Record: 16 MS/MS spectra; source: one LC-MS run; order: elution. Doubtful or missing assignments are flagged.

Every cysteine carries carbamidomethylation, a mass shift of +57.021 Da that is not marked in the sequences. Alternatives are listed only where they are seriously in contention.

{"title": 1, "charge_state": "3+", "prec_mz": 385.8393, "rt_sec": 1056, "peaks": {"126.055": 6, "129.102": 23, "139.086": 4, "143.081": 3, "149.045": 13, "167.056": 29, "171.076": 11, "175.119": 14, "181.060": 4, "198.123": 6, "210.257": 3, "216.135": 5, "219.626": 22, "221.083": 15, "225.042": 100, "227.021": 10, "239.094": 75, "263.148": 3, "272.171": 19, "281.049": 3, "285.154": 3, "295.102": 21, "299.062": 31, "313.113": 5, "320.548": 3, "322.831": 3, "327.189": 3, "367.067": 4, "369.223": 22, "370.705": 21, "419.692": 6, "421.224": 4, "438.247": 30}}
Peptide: ESTSSKS[Phospho]PPR
Conf.: 0.95
Next best: none found
Modifications: phosphorylation on S7
Formula: C43H75N14O21P
Precursor error: -0.7 ppm
Protein: General transcription factor II-I (GTF2I, P78347)
Protein's organism: Homo sapiens
Marked peaks: [(175.12, "y1"), (219.63, "y4-H3PO4^2"), (272.17, "y2"), (327.19, "y6-H3PO4^2"), (369.22, "y3"), (370.71, "y7-H3PO4^2"), (419.69, "y7^2"), (421.22, "y8-H3PO4^2"), (438.25, "y4-H3PO4")]

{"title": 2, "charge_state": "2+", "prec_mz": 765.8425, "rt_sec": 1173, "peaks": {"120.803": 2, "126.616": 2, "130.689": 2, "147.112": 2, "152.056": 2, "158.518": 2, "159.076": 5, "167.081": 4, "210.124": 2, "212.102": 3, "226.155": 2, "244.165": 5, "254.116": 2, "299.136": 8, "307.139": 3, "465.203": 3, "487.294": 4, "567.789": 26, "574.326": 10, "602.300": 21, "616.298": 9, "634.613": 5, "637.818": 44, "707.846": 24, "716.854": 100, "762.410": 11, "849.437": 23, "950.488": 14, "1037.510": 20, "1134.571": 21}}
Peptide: ASAS[Phospho]PSTSSTSSRPK
Conf.: 0.99
Next best: none found
Modifications: phosphorylation on S4
Formula: C57H100N19O28P
Precursor error: -1.2 ppm
Protein: Phosphatase and actin regulator 2 (PHACTR2, O75167)
Protein's organism: Homo sapiens
Marked peaks: [(147.11, "y1"), (159.08, "b2"), (212.10, "b3-H2O"), (226.16, "y2-H2O"), (244.17, "y2"), (299.14, "b4-H3PO4"), (487.29, "y4"), (567.79, "y11^2"), (574.33, "y5"), (602.30, "y12-H3PO4^2"), (637.82, "y13-H3PO4^2"), (716.85, "p-H3PO4^2"), (762.41, "y7"), (849.44, "y8"), (950.49, "y9"), (1037.51, "y10"), (1134.57, "y11")]

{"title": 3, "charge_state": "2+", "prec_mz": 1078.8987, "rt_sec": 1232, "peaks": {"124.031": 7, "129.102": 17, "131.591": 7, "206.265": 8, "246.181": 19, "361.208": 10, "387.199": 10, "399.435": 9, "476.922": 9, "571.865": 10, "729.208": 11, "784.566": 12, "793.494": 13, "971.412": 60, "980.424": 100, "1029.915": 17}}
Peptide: SGKNS[Phospho]QEDSEDS[Phospho]EDKDVK
Conf.: 0.20
Next best: SGKNSQEDS[Phospho]EDS[Phospho]EDKDVK (0.15); SGKNS[Phospho]QEDS[Phospho]EDSEDKDVK (0.15)
Marked peaks (best match): [(129.10, "y1-H2O"), (246.18, "y2"), (361.21, "y3"), (387.20, "b4"), (1029.92, "p-H3PO4^2")]

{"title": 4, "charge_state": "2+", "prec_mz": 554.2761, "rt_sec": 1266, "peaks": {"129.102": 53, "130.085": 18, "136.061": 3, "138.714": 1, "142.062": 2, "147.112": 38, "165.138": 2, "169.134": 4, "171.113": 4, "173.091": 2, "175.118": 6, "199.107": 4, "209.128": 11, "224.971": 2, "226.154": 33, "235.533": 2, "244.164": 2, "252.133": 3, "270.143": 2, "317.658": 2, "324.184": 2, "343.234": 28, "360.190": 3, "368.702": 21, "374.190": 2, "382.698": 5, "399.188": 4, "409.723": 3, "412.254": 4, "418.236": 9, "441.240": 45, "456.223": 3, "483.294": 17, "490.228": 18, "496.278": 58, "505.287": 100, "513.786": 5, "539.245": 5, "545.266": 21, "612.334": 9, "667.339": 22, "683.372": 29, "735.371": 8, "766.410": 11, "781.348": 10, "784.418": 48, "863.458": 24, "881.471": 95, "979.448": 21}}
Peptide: KPTAEAS[Phospho]PVK
Conf.: 0.99
Next best: none found
Modifications: phosphorylation on S7
Formula: C45H79N12O18P
Precursor error: +0.3 ppm
Protein: Uncharacterized protein C15orf39 (C15orf39, Q6ZRI6)
Protein's organism: Homo sapiens
Marked peaks: [(129.10, "y1-H2O"), (130.09, "y1-NH3"), (147.11, "y1"), (171.11, "PT-CO internal"), (173.09, "TA internal"), (199.11, "PT internal"), (209.13, "b2-NH3"), (226.15, "b2"), (252.13, "PTA-H2O internal"), (270.14, "PTA internal"), (343.23, "y3"), (382.70, "b8-H3PO4^2"), (399.19, "PTAE internal"), (412.25, "y4-H3PO4"), (441.24, "y9-H3PO4^2"), (483.29, "y5-H3PO4"), (490.23, "y9^2"), (505.29, "p-H3PO4^2"), (545.27, "p-H2O^2"), (612.33, "y6-H3PO4"), (667.34, "b7-H3PO4"), (683.37, "y7-H3PO4"), (781.35, "y7"), (784.42, "y8-H3PO4"), (863.46, "b9-H3PO4"), (881.47, "y9-H3PO4"), (979.45, "y9")]

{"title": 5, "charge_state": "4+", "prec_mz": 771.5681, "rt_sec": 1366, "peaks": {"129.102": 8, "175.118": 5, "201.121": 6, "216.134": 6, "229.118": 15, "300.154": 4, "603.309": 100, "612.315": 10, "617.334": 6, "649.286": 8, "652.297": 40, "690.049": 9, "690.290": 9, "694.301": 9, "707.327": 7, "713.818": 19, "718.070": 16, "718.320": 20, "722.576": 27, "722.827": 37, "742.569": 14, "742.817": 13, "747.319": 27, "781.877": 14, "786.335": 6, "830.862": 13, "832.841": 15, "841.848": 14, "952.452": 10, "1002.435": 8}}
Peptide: IDASKNEEDEGHSNSS[Phospho]PRHS[Phospho]EAATAQR
Conf.: 0.80
Next best: none found
Marked peaks: [(175.12, "y1"), (201.12, "a2"), (216.13, "SK internal"), (229.12, "b2"), (300.15, "b3"), (603.31, "y11-H3PO4^2"), (617.33, "y6"), (652.30, "y11^2"), (830.86, "y15-H3PO4^2"), (841.85, "b16-H3PO4^2"), (952.45, "y9-H3PO4"), (1002.44, "b9")]

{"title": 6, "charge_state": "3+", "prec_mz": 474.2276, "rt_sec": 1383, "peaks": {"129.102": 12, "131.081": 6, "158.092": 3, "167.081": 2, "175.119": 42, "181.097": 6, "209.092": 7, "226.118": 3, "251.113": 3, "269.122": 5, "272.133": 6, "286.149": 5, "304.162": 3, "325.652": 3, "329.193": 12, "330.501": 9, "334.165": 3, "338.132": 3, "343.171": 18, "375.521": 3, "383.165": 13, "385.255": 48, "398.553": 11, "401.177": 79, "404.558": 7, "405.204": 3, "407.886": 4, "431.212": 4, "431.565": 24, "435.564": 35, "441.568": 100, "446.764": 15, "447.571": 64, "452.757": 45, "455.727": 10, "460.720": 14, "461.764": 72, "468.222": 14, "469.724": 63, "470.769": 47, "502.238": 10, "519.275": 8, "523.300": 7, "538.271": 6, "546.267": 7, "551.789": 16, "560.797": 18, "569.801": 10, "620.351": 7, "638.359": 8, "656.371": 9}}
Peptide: ERDQRPSS[Phospho]PIR
Conf.: 0.95
Next best: none found
Modifications: phosphorylation on S8
Formula: C54H94N21O22P
Precursor error: -0.7 ppm
Protein: Zinc finger CCCH domain-containing protein 13 (ZC3H13, Q5T200)
Protein's organism: Homo sapiens
Marked peaks: [(158.09, "y1-NH3"), (175.12, "y1"), (269.12, "b2-NH3"), (272.13, "RD internal"), (286.15, "b2"), (334.17, "b5-H2O^2"), (343.17, "b5^2"), (383.17, "b3-H2O"), (385.26, "y3"), (401.18, "b3"), (431.21, "y10^3"), (441.57, "p-H3PO4^3"), (461.76, "y8-H3PO4^2"), (468.22, "p-H2O^3"), (469.72, "b8-H3PO4^2"), (502.24, "y8-NH3^2"), (519.28, "y9-H3PO4^2"), (638.36, "y6-H3PO4")]

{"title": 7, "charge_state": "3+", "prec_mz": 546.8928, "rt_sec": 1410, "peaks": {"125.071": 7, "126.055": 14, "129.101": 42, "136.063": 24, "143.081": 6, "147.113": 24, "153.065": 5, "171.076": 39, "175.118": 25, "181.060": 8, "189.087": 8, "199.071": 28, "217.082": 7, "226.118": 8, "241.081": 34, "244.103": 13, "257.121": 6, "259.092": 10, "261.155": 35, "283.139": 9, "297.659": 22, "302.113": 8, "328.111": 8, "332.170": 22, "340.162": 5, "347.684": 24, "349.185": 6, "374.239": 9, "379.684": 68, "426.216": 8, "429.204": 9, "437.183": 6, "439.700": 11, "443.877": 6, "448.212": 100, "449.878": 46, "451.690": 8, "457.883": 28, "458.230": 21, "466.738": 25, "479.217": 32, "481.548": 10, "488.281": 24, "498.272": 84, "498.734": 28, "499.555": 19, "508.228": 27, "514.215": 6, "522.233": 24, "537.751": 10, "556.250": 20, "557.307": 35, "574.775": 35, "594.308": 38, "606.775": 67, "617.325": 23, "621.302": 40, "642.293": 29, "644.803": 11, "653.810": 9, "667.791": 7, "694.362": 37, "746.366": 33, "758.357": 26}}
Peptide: S[Phospho]TSATDTHHVEM[Oxidation]AR
Conf.: 0.55
Next best: STS[Phospho]ATDTHHVEM[Oxidation]AR (0.30); ST[Phospho]SATDTHHVEM[Oxidation]AR (0.10)
Protein: Branched-chain alpha-ketoacid dehydrogenase kinase (BCKDK, O14874)
Protein's organism: Homo sapiens
Marked peaks (best match): [(171.08, "b2-H3PO4"), (175.12, "y1"), (347.68, "y6-CH4SO^2"), (379.68, "y6^2"), (439.70, "y7-NH3^2"), (448.21, "y7^2"), (466.74, "y8-CH4SO^2"), (498.73, "y8^2"), (522.23, "y4"), (556.25, "y9^2"), (557.31, "y5-CH4SO"), (574.78, "y10-CH4SO^2"), (606.78, "y10^2"), (621.30, "y5"), (642.29, "y11^2"), (694.36, "y6-CH4SO"), (758.36, "y6")]

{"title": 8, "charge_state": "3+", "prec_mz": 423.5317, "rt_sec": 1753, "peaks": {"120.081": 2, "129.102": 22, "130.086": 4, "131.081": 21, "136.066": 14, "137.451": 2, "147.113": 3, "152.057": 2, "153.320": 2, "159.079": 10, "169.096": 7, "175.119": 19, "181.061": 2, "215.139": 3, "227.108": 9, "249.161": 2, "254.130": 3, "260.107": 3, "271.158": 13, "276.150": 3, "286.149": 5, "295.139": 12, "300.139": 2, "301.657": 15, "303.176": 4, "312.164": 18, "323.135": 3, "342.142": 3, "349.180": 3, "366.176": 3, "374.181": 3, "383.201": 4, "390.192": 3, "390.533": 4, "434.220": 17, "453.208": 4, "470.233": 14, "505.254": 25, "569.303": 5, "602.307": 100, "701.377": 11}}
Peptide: SAS[Phospho]NKVPAMQR
Conf.: 0.80
Next best: S[Phospho]ASNKVPAMQR (0.15)
Protein: Zinc finger protein ZFPM2 (ZFPM2, Q8WW38)
Protein's organism: Homo sapiens
Marked peaks (best match): [(131.08, "a2"), (159.08, "b2"), (169.10, "PA internal"), (175.12, "y1"), (260.11, "MQ internal"), (286.15, "y2-NH3"), (300.14, "PAM internal"), (301.66, "y5^2"), (303.18, "y2"), (342.14, "b4-H3PO4"), (434.22, "y3"), (470.23, "b5-H3PO4"), (505.25, "y4"), (569.30, "b6-H3PO4"), (602.31, "y5"), (701.38, "y6")]

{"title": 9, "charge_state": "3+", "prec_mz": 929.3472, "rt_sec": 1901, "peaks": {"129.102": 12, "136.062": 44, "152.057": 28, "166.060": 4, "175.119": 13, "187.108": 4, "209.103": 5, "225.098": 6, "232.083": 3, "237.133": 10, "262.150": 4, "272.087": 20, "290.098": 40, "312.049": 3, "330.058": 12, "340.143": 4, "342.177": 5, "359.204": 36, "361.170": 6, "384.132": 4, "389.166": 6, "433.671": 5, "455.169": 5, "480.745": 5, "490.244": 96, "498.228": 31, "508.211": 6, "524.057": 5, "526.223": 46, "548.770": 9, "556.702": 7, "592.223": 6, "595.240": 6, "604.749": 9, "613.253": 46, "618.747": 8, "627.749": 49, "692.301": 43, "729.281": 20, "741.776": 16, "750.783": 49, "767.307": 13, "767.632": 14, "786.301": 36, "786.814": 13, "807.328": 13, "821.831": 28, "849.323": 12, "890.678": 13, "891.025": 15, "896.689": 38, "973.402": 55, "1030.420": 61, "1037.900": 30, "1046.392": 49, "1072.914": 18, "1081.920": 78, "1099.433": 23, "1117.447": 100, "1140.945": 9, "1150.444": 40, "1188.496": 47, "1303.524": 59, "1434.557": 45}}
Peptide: SSDVHSSGSSDAHMDASGPS[Phospho]DSDMPSR
Conf.: 0.98
Next best: none found
Modifications: phosphorylation on S20
Formula: C103H161N34O51PS2
Precursor error: -1.1 ppm
Protein: U2 snRNP-associated SURP motif-containing protein (U2SURP, O15042)
Protein's organism: Homo sapiens
Marked peaks: [(175.12, "y1"), (209.10, "AH internal"), (225.10, "HS internal"), (237.13, "VH internal"), (262.15, "y2"), (272.09, "b3-H2O"), (290.10, "b3"), (340.14, "AHM internal"), (342.18, "y3-NH3"), (359.20, "y3"), (361.17, "a4"), (384.13, "HMD internal"), (389.17, "b4"), (455.17, "DAHM internal"), (490.24, "y4"), (498.23, "a5"), (508.21, "b5-H2O"), (526.22, "b5"), (595.24, "b6-H2O"), (613.25, "b6"), (618.75, "b13-H2O^2"), (627.75, "b13^2"), (692.30, "y6"), (741.78, "b15-H2O^2"), (750.78, "b15^2"), (786.30, "b16^2"), (807.33, "y7"), (821.83, "y16-H3PO4^2"), (849.32, "b18-H2O^2"), (896.69, "p-H3PO4^3"), (973.40, "y9-H3PO4"), (1030.42, "y10-H3PO4"), (1046.39, "b11"), (1081.92, "y22-H3PO4^2"), (1099.43, "b12-H2O"), (1117.45, "b12"), (1150.44, "y23-H3PO4^2"), (1188.50, "y12-H3PO4"), (1303.52, "y13-H3PO4"), (1434.56, "y14-H3PO4")]

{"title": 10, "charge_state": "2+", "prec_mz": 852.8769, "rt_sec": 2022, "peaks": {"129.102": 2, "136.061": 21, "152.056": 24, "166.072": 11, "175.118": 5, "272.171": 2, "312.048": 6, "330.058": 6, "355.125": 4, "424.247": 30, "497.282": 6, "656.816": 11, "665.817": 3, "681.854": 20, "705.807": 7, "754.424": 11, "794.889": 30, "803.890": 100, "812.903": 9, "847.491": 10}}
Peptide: EDQFNGS[Phospho]PPRPQPR
Conf.: 0.90
Next best: none found
Modifications: phosphorylation on S7
Formula: C69H106N23O26P
Precursor error: -1.4 ppm
Protein: Protein virilizer homolog (VIRMA, Q69YN4)
Protein's organism: Homo sapiens
Marked peaks: [(175.12, "y1"), (272.17, "y2"), (355.13, "b3-H2O"), (424.25, "y7^2"), (497.28, "y4"), (681.85, "y12-H3PO4^2"), (803.89, "p-H3PO4^2"), (847.49, "y7")]

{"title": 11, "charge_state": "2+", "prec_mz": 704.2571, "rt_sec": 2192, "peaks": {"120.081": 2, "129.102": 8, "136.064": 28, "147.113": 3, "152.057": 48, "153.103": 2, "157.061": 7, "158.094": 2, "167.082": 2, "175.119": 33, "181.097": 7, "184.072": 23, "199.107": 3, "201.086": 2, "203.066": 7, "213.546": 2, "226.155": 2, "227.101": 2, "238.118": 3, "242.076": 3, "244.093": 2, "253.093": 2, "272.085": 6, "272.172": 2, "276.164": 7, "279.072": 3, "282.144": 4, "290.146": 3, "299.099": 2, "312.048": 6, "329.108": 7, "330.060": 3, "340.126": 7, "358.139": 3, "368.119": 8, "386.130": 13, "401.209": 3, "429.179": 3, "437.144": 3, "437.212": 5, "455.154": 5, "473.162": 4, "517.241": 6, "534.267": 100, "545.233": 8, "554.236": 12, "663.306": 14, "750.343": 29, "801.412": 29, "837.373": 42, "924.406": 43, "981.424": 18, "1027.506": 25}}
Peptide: SDS[Phospho]GGSSSEPFDR
Conf.: 0.99
Next best: none found
Modifications: phosphorylation on S3
Formula: C52H79N16O28P
Precursor error: +0.6 ppm
Protein: Protein PRRC2A (PRRC2A, P48634)
Protein's organism: Homo sapiens
Marked peaks: [(120.08, "Imm-F"), (158.09, "y1-NH3"), (175.12, "y1"), (199.11, "EP-CO internal"), (203.07, "b2"), (227.10, "EP internal"), (272.09, "b3-H3PO4"), (290.15, "y2"), (329.11, "b4-H3PO4"), (386.13, "b5-H3PO4"), (437.21, "y3"), (473.16, "b6-H3PO4"), (517.24, "y4-NH3"), (534.27, "y4"), (554.24, "y11-H3PO4^2"), (663.31, "y5"), (750.34, "y6"), (837.37, "y7"), (924.41, "y8"), (981.42, "y9")]

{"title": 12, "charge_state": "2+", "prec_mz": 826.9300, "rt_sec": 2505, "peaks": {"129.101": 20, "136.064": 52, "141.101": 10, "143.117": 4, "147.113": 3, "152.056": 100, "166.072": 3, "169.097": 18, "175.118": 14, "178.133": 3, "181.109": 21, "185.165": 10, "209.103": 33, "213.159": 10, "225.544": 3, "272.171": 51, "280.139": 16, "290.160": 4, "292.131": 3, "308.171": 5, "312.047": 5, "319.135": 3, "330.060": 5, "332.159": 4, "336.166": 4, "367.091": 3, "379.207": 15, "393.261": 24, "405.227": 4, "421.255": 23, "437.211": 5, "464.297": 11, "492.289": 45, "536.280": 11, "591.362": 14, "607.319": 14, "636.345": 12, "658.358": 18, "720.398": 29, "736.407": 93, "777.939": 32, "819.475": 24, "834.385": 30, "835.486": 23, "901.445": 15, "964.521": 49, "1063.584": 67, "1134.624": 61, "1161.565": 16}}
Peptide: IVAHAVEVPAVQS[Phospho]PR
Conf.: 0.99
Next best: none found
Modifications: phosphorylation on S13
Formula: C70H118N21O23P
Precursor error: +0.4 ppm
Protein: Sororin (CDCA5, Q96FF9)
Protein's organism: Homo sapiens
Marked peaks: [(141.10, "PA-CO internal"), (169.10, "PA internal"), (175.12, "y1"), (181.11, "AH-CO internal"), (185.17, "a2"), (209.10, "AH internal"), (213.16, "b2"), (272.17, "y2"), (280.14, "AHA internal"), (308.17, "VAH internal"), (379.21, "VAHA internal"), (393.26, "a4"), (421.26, "b4"), (437.21, "HAVE internal"), (464.30, "a5"), (492.29, "b5"), (591.36, "b6"), (636.35, "y12-H3PO4^2"), (720.40, "b7"), (736.41, "y7-H3PO4"), (777.94, "p-H3PO4^2"), (819.48, "b8"), (834.39, "y7"), (835.49, "y8-H3PO4"), (964.52, "y9-H3PO4"), (1063.58, "y10-H3PO4"), (1134.62, "y11-H3PO4"), (1161.57, "y10")]

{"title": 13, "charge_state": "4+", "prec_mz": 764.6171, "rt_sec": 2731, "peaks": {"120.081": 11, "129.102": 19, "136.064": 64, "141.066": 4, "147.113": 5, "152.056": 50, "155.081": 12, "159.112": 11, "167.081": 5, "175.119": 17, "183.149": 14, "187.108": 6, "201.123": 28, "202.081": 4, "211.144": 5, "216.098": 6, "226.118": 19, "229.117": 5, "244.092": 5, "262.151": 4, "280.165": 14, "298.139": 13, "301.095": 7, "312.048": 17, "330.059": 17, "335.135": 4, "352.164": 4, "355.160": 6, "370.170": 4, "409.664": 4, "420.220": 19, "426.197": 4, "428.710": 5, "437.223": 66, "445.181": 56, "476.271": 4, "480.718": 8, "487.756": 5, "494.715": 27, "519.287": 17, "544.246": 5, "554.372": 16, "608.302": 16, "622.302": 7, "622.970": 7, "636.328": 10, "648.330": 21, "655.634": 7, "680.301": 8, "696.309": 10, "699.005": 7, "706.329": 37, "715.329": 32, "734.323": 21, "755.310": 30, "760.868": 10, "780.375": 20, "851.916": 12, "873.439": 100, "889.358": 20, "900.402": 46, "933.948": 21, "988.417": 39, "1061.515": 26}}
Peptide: RHT[Phospho]VEDAVVSQGPEAAGPLSTPQEVSASR
Conf.: 0.99
Next best: none found
Modifications: phosphorylation on T3
Formula: C124H204N39O49P
Precursor error: -0.5 ppm
Protein: Ankyrin repeat domain-containing protein 27 (ANKRD27, Q96NW4)
Protein's organism: Homo sapiens
Marked peaks: [(155.08, "GP internal"), (159.11, "VS-CO internal"), (175.12, "y1"), (183.15, "PL-CO internal"), (187.11, "VS internal"), (201.12, "LS internal"), (211.14, "PL internal"), (216.10, "SQ internal"), (226.12, "PQ internal"), (229.12, "VE internal"), (262.15, "y2"), (298.14, "PEA internal"), (355.16, "PQE internal"), (370.17, "SQGP internal"), (409.66, "b6^2"), (420.22, "y4"), (426.20, "PEAAG internal"), (428.71, "y8-NH3^2"), (437.22, "y8^2"), (445.18, "b7^2"), (476.27, "b4-H3PO4"), (494.72, "b8^2"), (519.29, "y5"), (544.25, "b9^2"), (636.33, "y12^2"), (648.33, "y6"), (680.30, "b12^2"), (873.44, "y8"), (889.36, "b7"), (988.42, "b8"), (1061.52, "y10")]

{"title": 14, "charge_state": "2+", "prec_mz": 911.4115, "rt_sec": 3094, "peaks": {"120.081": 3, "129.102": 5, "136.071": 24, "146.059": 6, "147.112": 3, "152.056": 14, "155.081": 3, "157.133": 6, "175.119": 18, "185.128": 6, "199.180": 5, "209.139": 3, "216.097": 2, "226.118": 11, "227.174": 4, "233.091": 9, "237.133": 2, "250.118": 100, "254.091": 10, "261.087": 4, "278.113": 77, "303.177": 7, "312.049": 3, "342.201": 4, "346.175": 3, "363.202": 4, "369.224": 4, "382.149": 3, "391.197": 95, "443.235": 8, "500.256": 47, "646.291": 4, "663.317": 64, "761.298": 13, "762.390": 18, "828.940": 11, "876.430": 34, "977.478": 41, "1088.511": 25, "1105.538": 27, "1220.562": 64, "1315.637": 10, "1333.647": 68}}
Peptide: NYILDQTNVYGS[Phospho]AQR
Conf.: 0.95
Next best: none found
Modifications: phosphorylation on S12
Formula: C75H117N22O29P
Precursor error: -0.5 ppm
Protein: Heterogeneous nuclear ribonucleoprotein U-like protein 1 (HNRNPUL1, Q9BUJ2)
Protein's organism: Homo sapiens
Marked peaks: [(175.12, "y1"), (199.18, "IL-CO internal"), (216.10, "TN internal"), (227.17, "IL internal"), (250.12, "a2"), (261.09, "b2-NH3"), (278.11, "b2"), (303.18, "y2"), (342.20, "ILD internal"), (363.20, "a3"), (391.20, "b3"), (443.24, "y4-H3PO4"), (500.26, "y5-H3PO4"), (663.32, "y6-H3PO4"), (761.30, "y6"), (762.39, "y7-H3PO4"), (876.43, "y8-H3PO4"), (977.48, "y9-H3PO4"), (1105.54, "y10-H3PO4"), (1220.56, "y11-H3PO4"), (1333.65, "y12-H3PO4")]

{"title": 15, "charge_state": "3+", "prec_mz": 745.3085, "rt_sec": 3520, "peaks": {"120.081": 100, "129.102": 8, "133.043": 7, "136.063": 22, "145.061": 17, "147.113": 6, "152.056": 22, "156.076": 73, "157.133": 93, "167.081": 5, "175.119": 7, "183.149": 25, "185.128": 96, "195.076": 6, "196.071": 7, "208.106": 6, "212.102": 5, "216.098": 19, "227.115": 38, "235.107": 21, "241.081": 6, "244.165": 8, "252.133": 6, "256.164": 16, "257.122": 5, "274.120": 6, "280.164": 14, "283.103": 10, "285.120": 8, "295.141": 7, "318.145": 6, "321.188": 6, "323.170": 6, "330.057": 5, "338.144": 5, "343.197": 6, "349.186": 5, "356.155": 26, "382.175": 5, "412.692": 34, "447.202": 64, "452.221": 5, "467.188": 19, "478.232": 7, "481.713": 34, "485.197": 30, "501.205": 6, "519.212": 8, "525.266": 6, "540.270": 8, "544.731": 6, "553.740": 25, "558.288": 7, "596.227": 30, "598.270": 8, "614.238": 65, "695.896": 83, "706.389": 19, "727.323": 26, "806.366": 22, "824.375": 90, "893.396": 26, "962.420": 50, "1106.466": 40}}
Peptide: ALASNTSFFSGCS[Phospho]PIEEEAH
Conf.: 0.95
Next best: none found
Modifications: phosphorylation on S13
Formula: C92H137N24O37PS
Precursor error: +0.1 ppm
Marked peaks: [(120.08, "Imm-F"), (133.04, "Imm-C(cam)"), (145.06, "SG internal"), (156.08, "y1"), (157.13, "a2"), (185.13, "b2"), (216.10, "NT internal"), (227.12, "y2"), (235.11, "SF internal"), (256.16, "b3"), (295.14, "FF internal"), (338.14, "y3-H2O"), (343.20, "b4"), (356.16, "y3"), (382.18, "SFF internal"), (412.69, "y7^2"), (447.20, "y8-H3PO4^2"), (467.19, "y4-H2O"), (485.20, "y4"), (540.27, "b6-H2O"), (558.29, "b6"), (596.23, "y5-H2O"), (598.27, "PIEEE internal"), (614.24, "y5"), (727.32, "y6"), (806.37, "y7-H2O"), (824.38, "y7"), (893.40, "y8-H3PO4")]

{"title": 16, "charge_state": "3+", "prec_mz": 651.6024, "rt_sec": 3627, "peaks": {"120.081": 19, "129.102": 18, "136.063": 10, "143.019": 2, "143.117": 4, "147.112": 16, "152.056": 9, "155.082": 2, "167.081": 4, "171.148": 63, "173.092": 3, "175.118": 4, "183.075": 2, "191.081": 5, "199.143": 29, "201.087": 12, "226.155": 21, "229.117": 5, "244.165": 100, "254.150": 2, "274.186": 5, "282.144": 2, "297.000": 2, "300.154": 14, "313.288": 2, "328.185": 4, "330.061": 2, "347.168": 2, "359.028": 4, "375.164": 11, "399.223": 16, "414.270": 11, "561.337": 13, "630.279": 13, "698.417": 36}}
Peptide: VVEAVNSDS[Phospho]DS[Phospho]EFGIPK
Conf.: 0.35
Next best: VVEAVNS[Phospho]DSDS[Phospho]EFGIPK (0.30); VVEAVNS[Phospho]DS[Phospho]DSEFGIPK (0.25)
Protein: DNA topoisomerase 2-beta (TOP2B, Q02880)
Protein's organism: Homo sapiens
Marked peaks (best match): [(120.08, "Imm-F"), (129.10, "y1-H2O"), (147.11, "y1"), (171.15, "a2"), (173.09, "EA-CO internal"), (183.08, "EA-H2O internal"), (199.14, "b2"), (201.09, "EA internal"), (226.16, "y2-H2O"), (229.12, "VE internal"), (244.17, "y2"), (282.14, "VEA-H2O internal"), (300.15, "VEA internal"), (328.19, "b3"), (399.22, "b4"), (414.27, "y4"), (561.34, "y5")]

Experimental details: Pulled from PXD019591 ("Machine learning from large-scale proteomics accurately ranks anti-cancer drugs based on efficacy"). The sample was taken from Homo sapiens. Conditions of this sample: material: cancer cell line. Digestion was done with trypsin. MS instrument: Q Exactive Plus.